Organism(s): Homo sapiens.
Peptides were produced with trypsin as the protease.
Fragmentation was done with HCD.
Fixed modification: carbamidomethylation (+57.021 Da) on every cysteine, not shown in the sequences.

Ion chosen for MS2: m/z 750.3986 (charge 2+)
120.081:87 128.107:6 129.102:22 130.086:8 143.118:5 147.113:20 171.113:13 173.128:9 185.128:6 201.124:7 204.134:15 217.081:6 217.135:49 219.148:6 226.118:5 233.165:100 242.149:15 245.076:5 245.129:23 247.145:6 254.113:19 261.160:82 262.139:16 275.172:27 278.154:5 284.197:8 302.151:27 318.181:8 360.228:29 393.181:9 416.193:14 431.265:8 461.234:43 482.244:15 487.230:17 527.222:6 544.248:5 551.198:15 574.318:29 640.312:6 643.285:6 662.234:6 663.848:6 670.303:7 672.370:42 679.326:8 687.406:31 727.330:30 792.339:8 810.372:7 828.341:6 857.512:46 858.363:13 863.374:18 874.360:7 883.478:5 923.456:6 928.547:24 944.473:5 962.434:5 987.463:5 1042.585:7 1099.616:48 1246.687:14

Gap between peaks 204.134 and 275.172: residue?
Taking the difference yields 71.038, in agreement with alanine (A), residue mass 71.037.

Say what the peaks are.
147.113 (y1 +K), 204.134 (y2 +G), 275.172 (y3 +A), 461.234 (y5 +GE), 574.318 (y6 +L), 687.406 (y7 +L), 857.512 (y9 +GL), 928.547 (y10 +A), 1042.585 (y11 +N), 1099.616 (y12 +G), 1246.687 (y13 +F), 672.370 (y14++ +P), 254.113 (b2 +[+42.0106]-NP), 643.285 (b6), 129.102 (y1-H2O), 130.086 (y1-NH3), 663.848 (y14-NH3++), 226.118 (a2), 143.118 (internal GL-CO), 171.113 (internal GL), 217.135 (internal PF-CO), 242.149 (internal AGL), 245.129 (internal PF), 284.197 (internal GLL), 302.151 (internal PFG), 416.193 (internal PFGN), 487.230 (internal PFGNA), 544.248 (internal PFGNAG), 120.081 (imm(F))

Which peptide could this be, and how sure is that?
[+42.0106]-NPFGNAGLLLGEAGK (very strong)

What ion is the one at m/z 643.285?
m/z 643.285, ion b6, the first 6 residues (NPFGNA), charge 1+.

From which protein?
Very long-chain specific acyl-CoA dehydrogenase, mitochondrial (ACADVL, P49748), residues 493 to 507.

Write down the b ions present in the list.
b2 and b6.